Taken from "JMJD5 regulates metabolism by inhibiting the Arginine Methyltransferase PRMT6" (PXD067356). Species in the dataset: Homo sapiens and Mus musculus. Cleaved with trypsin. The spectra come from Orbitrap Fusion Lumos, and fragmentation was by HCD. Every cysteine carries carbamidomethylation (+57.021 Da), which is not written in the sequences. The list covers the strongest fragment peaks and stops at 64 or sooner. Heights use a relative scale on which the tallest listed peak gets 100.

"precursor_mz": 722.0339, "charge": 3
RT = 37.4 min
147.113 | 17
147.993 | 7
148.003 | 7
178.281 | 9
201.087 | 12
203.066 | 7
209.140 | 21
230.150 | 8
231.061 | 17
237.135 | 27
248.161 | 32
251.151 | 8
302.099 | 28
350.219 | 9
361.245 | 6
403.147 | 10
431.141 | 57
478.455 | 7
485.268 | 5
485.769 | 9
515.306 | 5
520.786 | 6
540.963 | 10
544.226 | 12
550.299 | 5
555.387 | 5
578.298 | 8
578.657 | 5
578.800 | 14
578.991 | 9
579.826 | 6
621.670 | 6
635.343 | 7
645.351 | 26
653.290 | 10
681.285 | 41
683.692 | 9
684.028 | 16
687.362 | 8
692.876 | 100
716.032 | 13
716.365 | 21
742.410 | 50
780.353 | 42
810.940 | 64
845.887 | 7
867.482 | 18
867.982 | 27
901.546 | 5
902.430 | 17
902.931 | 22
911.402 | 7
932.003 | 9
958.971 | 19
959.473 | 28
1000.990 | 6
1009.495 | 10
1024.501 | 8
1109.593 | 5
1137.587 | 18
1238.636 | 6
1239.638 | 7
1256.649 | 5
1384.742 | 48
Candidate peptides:
* DDAEIHVPEEQAARELITK (prob. 99%)
Chemical formula: C92H150N26O34 | Theoretical neutral mass: 2163.0808 Da | Precursor error: -0.4 ppm | Intensity explained: 84% | Cleavages seen: 14 of 18 | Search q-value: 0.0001 | Measured neutral mass: 2163.080 Da | Order not shown by the fragments: P8-E9, A12-E15
Peaks accounted for:
147.113: y1
201.087: int. AE
203.066: a2
209.140: int. HV-CO
230.150: y2-H2O
231.061: b2
237.135: int. HV
248.161: y2
251.151: int. IH
302.099: b3
350.219: int. IHV
361.245: y3
403.147: a4
431.141: b4
515.306: y9++
544.226: b5
579.826: y10++
621.670: y16+++
635.343: y11-H2O++
645.351: y17+++
653.290: a6
681.285: b6
683.692: y18+++
684.028: y18+++ iso1
692.876: y12++
716.032: precursor-H2O+++
716.365: precursor-NH3+++
742.410: y13++
780.353: b7
810.940: y14++
845.887: b15++
867.482: y15++
867.982: y15++ iso1
901.546: y8
902.430: b16++
902.931: b16++ iso1
932.003: y16++
958.971: b17++
959.473: b17++ iso1
1000.990: b18-NH3++
1009.495: b18++
1384.742: y12